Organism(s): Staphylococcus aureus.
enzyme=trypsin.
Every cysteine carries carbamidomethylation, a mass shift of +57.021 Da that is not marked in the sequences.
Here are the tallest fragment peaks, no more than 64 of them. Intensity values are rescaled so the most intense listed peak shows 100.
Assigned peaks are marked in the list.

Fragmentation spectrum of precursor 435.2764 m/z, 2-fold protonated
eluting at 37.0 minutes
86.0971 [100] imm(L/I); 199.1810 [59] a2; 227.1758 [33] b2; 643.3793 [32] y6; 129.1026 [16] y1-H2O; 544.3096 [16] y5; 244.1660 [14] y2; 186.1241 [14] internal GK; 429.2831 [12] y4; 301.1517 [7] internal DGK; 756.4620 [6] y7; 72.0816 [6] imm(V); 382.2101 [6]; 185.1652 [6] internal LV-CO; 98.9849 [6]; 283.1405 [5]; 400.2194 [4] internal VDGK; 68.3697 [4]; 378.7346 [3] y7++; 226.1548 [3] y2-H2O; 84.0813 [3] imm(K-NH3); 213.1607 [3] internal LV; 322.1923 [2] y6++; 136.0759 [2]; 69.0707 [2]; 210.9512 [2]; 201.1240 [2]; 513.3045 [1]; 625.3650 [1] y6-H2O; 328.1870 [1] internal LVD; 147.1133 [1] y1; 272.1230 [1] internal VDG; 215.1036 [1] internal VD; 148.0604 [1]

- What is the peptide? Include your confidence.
  ILVDGKPK
Est. probability: 0.99

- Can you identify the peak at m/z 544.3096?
  The m/z 544.3096 peak is y5, meaning the last 5 residues (DGKPK), charge 1+.

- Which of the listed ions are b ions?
  b2.

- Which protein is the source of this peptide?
  Large ribosomal subunit protein bL28 (rpmB, P66152), residues 38 to 45.

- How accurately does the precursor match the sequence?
  Calculation gives m/z 435.2764, hence an error of +0.1 ppm.